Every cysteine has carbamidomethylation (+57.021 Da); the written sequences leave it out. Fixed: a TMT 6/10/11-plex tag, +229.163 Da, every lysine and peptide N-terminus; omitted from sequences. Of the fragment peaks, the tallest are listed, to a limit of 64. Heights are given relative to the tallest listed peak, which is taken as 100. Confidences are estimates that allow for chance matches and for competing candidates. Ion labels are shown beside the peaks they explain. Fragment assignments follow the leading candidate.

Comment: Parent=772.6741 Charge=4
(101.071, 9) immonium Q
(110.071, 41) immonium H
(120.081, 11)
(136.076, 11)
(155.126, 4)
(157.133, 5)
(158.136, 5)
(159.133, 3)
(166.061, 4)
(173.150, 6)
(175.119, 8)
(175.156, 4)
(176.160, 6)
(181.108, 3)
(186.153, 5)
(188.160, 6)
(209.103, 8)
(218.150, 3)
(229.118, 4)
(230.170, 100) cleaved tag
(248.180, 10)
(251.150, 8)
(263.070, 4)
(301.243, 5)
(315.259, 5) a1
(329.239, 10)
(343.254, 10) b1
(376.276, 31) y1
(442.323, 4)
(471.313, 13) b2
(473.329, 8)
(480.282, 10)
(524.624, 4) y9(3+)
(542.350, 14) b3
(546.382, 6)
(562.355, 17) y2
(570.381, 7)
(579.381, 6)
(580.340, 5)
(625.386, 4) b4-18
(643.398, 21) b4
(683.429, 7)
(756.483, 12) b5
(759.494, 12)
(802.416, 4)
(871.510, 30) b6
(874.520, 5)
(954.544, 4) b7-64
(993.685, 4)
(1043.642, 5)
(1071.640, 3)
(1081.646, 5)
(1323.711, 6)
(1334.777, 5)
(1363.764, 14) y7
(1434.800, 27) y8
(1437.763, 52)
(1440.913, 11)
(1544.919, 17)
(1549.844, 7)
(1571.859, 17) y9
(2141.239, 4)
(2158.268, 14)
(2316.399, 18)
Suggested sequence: LQATLDM(+15.99)QSGIIHAAEEKDWK
Conf.: firm
Other possibilities: -
Mods: oxidation on M7
Chemical formula: C128[13C]12H226N31[15N]3O41S
Theoretical neutral mass: 3086.6679 Da
Precursor error: -0.2 ppm
Intensity explained: 51%
Bonds covered: 11 of 20
From protein: 26S proteasome non-ATPase regulatory subunit 11 (PSMD11, O00231)
Species: Homo sapiens
Residues the ladder does not order: M7-I12, A15-D19

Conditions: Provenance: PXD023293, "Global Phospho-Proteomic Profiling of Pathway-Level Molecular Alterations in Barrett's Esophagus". Sample: Homo sapiens. The digesting enzyme was trypsin. The data come from Q Exactive HF-X. The software merged each recognised isotope cluster into one peak at charge 1.